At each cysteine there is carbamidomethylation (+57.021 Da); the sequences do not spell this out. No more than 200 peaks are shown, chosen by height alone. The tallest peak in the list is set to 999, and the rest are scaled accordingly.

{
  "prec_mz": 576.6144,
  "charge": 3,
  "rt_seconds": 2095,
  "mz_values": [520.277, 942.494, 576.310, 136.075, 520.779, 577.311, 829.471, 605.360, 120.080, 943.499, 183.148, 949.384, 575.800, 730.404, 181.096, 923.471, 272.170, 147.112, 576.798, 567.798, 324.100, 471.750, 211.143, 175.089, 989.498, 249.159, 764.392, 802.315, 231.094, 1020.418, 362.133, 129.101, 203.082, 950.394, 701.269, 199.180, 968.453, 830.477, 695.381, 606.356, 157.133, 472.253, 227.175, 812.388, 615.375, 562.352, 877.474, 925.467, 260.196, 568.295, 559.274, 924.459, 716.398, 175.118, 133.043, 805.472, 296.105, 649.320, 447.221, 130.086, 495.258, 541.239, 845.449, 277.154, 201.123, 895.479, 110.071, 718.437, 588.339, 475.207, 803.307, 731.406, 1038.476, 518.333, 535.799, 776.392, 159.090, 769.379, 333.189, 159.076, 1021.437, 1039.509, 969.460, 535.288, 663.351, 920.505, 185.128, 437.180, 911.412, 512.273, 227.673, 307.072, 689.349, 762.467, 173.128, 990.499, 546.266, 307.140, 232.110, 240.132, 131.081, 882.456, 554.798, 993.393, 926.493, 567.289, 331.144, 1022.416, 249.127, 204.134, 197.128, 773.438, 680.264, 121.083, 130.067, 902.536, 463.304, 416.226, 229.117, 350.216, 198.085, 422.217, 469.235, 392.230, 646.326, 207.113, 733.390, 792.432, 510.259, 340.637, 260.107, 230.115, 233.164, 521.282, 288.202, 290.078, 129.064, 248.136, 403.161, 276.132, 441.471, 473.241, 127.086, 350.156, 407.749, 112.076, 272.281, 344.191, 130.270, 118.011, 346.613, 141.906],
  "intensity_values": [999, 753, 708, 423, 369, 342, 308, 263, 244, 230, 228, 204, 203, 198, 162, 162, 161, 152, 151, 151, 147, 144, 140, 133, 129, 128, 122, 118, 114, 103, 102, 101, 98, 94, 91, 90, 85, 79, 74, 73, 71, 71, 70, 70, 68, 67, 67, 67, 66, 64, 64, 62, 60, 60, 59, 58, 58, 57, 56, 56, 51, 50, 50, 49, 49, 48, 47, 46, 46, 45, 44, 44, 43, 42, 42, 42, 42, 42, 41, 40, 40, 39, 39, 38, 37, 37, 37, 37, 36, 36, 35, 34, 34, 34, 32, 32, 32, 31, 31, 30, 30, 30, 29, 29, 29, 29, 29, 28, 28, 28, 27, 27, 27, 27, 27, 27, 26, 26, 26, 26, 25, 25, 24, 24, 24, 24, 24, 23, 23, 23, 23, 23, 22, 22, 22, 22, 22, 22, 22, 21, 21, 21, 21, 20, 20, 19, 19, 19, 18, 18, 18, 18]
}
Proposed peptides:
- YICENQDSISSK(carb)LK, more likely than not, 75%
Interpreted peaks: y_1-18 = 129.101 | y_1-17 = 130.086 | Imm-C(cam) = 133.043 | Imm-Y = 136.075 | y_1 = 147.112 | a_2 = 249.159 | y_2 = 260.196 | b_2 = 277.154 | b_3 = 437.180 | y_4 = 518.333 | y_5-17 = 588.339 | y_5 = 605.360 | y_11^2 = 646.326 | b_5 = 680.264 | y_6 = 718.437 | y_7 = 805.472 | y_8 = 920.505

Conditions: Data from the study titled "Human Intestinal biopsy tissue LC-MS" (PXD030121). The sample was prepared from Homo sapiens. Experimental condition: material: colon biopsy tissue; clinical group: severe ulcerative colitis; treatment: none (no infliximab history). Digested with trypsin. Data were collected with HCD fragmentation on Orbitrap Exploris 480.